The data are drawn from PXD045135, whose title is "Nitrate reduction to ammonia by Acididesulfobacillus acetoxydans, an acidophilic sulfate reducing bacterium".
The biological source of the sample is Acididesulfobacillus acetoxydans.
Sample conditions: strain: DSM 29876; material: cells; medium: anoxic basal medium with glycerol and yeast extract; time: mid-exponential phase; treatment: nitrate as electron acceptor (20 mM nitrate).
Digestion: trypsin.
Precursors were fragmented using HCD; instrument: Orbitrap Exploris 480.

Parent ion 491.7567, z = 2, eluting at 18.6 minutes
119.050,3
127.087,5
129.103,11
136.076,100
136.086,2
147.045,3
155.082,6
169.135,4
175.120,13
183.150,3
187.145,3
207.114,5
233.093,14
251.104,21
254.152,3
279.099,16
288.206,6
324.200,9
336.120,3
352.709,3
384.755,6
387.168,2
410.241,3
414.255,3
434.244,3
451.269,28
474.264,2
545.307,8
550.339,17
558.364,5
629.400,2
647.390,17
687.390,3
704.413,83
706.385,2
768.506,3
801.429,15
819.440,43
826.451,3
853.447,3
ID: YDGPVYIR
Reliability: 75%
Other candidates: YDGPVYLR, 20%
Measured neutral mass: 981.499 Da
Identified fragments under the best match: 136.076: imm Y, 704.413: y6+, 819.440: y7+, 451.269: y3+, 251.104: a2+, 647.390: y5+, 550.339: y4+, 279.099: b2+, 801.429: y7-H2O+, 175.120: y1+, 324.200: y5++, 288.206: y2+, 155.082: GP internal, 127.087: GP-CO internal, 336.120: b3+, 352.709: y6++, 434.244: y3-NH3+, 687.390: y6-NH3+, 254.152: GPV internal